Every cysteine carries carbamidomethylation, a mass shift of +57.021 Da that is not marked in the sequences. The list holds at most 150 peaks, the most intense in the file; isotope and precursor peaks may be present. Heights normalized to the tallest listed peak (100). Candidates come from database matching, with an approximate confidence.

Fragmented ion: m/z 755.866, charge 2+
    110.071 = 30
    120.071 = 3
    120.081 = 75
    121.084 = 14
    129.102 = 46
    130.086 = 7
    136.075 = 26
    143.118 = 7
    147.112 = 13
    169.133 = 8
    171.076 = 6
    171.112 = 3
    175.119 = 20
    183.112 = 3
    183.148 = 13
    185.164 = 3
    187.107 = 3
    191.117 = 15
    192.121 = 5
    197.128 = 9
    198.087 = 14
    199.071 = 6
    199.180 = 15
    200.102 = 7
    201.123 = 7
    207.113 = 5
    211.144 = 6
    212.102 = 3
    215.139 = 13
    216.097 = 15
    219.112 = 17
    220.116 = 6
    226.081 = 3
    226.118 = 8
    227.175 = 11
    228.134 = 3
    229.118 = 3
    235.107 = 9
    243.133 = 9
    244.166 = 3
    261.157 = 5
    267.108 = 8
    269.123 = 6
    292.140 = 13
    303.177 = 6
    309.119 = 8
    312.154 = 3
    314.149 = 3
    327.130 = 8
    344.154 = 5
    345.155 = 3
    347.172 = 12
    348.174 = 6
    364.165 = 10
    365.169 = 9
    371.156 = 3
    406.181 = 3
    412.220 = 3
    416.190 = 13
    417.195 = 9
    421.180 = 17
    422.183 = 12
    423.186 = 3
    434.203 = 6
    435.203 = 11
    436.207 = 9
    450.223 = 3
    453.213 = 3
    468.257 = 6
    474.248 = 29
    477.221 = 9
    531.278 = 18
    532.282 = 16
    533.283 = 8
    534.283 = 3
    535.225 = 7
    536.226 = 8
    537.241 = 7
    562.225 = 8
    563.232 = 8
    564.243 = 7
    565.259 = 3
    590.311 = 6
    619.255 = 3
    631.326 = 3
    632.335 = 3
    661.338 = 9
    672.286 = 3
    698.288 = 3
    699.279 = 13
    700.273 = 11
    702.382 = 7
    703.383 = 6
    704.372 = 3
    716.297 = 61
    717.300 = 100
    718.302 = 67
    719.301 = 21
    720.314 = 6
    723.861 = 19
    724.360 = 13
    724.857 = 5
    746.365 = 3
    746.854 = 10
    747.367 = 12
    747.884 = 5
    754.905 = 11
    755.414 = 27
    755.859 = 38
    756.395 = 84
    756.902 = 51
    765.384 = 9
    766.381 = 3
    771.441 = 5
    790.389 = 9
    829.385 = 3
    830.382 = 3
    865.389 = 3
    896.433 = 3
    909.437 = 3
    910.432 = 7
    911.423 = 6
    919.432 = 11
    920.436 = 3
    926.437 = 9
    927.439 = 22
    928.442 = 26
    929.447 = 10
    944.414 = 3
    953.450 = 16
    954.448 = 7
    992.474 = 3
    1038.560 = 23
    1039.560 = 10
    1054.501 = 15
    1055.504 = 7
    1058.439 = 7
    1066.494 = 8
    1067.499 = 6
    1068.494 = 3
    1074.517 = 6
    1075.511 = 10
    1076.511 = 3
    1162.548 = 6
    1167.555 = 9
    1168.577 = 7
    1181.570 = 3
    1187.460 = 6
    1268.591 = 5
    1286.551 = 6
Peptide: LETTFEEAIAACR
Estimated confidence: 99%
Formula: C64H103N17O23S
Calculated mass: 1509.7133 Da
Cleavages seen: 10 of 12
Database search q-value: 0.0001
Measured neutral mass: 1509.717 Da
Residues the ladder does not order: L1-E2, A11-C12
Peak annotations:
| m/z | ion |
|---|---|
| 120.081 | imm. F |
| 121.084 | imm. F isotope |
| 175.119 | y1 |
| 215.139 | a2 |
| 243.133 | b2 |
| 406.181 | y3 |
| 477.221 | y4 |
| 590.311 | y5 |
| 661.338 | y6 |
| 746.854 | parent-H2O++ |
| 755.859 | parent++ |
| 790.389 | y7 |
| 919.432 | y8 |
| 920.436 | y8 isotope |
| 1066.494 | y9 |
| 1067.499 | y9 isotope |
| 1068.494 | y9 2nd isotope |
| 1167.555 | y10 |
| 1268.591 | y11 |

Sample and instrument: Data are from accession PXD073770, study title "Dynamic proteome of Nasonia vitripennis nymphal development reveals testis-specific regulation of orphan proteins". The sample is from Nasonia vitripennis. Proteins were proteolysed with trypsin. Instrument of acquisition: Q Exactive HF.